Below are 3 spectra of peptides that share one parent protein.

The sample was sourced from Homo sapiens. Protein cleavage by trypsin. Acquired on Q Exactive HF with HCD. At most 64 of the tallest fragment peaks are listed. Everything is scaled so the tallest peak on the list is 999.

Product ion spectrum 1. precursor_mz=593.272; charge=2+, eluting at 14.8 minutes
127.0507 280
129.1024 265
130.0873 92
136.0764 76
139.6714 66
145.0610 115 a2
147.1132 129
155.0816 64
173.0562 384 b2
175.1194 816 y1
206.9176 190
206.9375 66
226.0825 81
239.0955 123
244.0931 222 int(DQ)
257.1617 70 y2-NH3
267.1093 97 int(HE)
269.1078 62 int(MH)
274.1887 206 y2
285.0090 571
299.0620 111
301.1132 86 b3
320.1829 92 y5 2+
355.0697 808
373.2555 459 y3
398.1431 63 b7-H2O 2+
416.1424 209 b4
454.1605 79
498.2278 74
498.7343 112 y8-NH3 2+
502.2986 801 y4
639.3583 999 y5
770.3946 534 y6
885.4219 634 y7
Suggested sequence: GDQDMHEVVR
How sure: 0.99

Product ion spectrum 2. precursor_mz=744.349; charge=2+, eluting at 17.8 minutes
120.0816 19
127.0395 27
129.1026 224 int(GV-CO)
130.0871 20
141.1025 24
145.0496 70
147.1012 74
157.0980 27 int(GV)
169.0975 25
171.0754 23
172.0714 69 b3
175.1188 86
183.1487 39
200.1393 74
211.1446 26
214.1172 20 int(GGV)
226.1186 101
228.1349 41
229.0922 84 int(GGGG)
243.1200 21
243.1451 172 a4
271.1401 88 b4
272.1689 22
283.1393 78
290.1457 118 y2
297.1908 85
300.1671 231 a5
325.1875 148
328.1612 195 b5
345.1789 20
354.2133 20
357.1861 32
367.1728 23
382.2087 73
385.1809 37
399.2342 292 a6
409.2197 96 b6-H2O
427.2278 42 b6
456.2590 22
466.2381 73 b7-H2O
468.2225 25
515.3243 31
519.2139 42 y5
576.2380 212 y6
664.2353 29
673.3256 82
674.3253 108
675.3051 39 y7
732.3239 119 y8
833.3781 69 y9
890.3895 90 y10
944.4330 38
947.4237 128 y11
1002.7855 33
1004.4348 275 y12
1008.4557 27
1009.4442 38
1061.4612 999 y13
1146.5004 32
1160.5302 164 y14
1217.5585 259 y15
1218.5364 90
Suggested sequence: GGGVGVGGGGTGVGGGDRD
How sure: 0.99

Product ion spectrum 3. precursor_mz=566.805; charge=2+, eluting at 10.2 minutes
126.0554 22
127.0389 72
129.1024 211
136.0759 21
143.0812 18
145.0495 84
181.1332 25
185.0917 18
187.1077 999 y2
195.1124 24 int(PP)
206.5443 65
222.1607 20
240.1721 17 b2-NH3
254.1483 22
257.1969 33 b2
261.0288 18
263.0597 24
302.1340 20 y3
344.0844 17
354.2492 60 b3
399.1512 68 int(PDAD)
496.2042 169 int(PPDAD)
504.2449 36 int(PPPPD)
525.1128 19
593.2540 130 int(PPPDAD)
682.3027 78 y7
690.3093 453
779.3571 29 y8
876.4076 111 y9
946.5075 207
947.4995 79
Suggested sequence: KKPPPPDADPA
How sure: 0.99

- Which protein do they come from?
  OTU domain-containing protein 5 (OTUD5, Q96G74).

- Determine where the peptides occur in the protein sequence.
  KKPPPPDADPA (7-17), GGGVGVGGGGTGVGGGDRD (33-51), GDQDMHEVVR (235-244).

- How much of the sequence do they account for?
  Out of 571 residues, 40; that is 7%.